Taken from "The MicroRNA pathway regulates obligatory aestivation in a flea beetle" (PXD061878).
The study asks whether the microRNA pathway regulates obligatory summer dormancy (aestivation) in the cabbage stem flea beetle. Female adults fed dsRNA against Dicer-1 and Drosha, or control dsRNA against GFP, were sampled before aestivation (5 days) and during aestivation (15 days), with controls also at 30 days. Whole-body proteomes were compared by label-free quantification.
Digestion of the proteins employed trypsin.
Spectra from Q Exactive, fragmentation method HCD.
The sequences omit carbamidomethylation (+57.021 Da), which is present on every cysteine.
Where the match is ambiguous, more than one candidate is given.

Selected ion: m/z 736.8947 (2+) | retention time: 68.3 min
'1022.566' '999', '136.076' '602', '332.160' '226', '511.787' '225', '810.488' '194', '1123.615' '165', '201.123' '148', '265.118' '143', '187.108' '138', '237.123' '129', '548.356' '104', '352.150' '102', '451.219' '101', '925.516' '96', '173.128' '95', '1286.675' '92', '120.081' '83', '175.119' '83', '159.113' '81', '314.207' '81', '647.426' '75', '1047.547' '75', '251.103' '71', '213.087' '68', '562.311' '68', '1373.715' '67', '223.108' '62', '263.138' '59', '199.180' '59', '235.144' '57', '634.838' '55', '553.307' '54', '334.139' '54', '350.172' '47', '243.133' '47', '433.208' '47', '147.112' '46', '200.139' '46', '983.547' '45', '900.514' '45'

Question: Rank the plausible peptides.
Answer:
#1 VSYTPDYVFLLR (very high)

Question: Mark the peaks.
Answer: 175.119 y1+ +R | 548.356 y4+ +FLL | 647.426 y5+ +V | 810.488 y6+ +Y | 925.516 y7+ +D | 1022.566 y8+ +P | 511.787 y8++ | 1123.615 y9+ +T | 562.311 y9++ | 1286.675 y10+ +Y | 1373.715 y11+ +S | 187.108 b2+ +VS | 350.172 b3+ +Y | 451.219 b4+ +T | 553.307 y9-H2O++ | 634.838 y10-H2O++ | 332.160 b3-H2O+ | 433.208 b4-H2O+ | 159.113 a2+ | 213.087 internal PD | 223.108 internal SY-CO | 235.144 internal YV-CO | 237.123 internal YT-CO | 251.103 internal SY | 263.138 internal YV | 265.118 internal YT | 334.139 internal SYT-H2O | 352.150 internal SYT | 120.081 F immonium | 136.076 Y immonium

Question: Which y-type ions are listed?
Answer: y1, y4, y5, y6, y7, y8, y9, y10 and y11.